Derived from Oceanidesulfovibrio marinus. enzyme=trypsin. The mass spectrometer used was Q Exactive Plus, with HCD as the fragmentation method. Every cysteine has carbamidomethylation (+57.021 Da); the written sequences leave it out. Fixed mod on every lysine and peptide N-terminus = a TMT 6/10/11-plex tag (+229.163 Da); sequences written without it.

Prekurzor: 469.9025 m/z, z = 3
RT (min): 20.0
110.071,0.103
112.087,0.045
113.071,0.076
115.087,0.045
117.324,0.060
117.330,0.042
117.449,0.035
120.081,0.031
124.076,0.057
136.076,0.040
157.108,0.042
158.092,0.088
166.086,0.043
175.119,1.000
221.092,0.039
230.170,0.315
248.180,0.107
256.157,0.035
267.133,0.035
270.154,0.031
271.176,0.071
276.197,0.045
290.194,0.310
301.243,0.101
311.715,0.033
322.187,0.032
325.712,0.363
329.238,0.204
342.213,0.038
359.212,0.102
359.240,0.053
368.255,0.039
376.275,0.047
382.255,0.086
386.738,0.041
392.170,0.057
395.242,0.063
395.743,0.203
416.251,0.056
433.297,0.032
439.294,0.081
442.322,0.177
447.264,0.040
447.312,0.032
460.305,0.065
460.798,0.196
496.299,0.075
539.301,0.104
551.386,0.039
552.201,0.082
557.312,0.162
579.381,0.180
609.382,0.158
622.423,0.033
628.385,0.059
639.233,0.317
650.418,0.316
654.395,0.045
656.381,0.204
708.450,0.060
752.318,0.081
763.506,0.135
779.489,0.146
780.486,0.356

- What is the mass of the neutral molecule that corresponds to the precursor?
  Neutral mass: 1406.686 Da; formula: (m/z − 1.00728) × 3.

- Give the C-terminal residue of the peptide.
  Arginine [R].

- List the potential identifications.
  EPTVISCCGR (99%)

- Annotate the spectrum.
  175.119 y1, 639.233 y5, 230.170 cleaved tag, 656.381 b4, 557.312 b3, 539.301 b3-H2O, 359.212 b1, 158.092 y1-NH3, 552.201 y4, 752.318 y6, 628.385 a4, 392.170 y3, 112.087 Imm-R-NH3, 157.108 y1-H2O

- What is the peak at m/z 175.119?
  What appears at m/z 175.119 is y1, namely the last residue (R), charge 1+.

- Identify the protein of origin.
  Carbohydrate kinase family protein (DQK91_09390, A0A6P1ZHZ5), residues 63 to 72.

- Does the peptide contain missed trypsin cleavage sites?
  No missed cleavages.